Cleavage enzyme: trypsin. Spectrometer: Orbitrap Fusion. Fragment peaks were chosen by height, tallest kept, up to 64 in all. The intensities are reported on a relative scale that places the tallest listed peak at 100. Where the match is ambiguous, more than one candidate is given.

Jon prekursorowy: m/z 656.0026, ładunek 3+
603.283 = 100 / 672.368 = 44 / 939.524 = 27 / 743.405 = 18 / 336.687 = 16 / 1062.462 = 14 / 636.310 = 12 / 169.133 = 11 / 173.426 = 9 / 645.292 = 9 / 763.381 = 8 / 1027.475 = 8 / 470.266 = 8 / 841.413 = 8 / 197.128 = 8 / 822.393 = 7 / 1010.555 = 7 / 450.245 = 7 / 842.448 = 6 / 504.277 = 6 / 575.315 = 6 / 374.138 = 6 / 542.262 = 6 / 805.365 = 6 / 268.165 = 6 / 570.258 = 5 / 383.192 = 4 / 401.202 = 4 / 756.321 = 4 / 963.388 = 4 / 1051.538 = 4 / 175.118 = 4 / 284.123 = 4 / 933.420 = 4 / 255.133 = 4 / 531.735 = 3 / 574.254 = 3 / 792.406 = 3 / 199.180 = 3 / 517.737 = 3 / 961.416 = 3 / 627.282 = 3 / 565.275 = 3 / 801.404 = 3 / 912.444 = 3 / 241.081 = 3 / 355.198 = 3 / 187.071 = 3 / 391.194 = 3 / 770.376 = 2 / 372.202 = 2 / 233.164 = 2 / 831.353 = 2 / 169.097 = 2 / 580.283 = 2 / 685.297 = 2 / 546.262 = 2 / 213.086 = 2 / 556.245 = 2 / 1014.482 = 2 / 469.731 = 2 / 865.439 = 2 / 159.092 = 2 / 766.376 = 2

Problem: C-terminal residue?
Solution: It is arginine (R).

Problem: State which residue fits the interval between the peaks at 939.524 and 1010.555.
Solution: Observed 71.031, residue mass 71.037, matched to alanine (A).

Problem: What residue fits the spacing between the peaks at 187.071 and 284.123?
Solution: The spacing of 97.052 matches proline (P), whose residue mass is 97.053.

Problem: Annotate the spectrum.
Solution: y(1) at 175.118, y(3) at 391.194, y(4) at 504.277, y(5) at 575.315, y(6) at 672.368, y(6) 2+ at 336.687, y(7) at 743.405, y(7) 2+ at 372.202, y(9) at 939.524, y(9) 2+ at 470.266, y(10) at 1010.555, y(15) 2+ at 792.406, b(2) at 187.071, b(3) at 284.123, b(4) at 383.192, b(7) at 756.321, b(10) at 1027.475, a(4) at 355.198, int(APV) at 268.165, int(PEM(+15.99)) at 374.138, int(ALSE) at 401.202, int(PVPEM(+15.99)) at 570.258, int(PEM(+15.99)SL) at 574.254, int(PEM(+15.99)SLA) at 645.292

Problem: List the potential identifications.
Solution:
- GEPVPEM(+15.99)SLAPVAPALSER, probability 0.99

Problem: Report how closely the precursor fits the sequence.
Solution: Since the calculated m/z is 656.0032, the error works out to -0.9 ppm.

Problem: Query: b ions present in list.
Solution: b2, b3, b4, b7 and b10.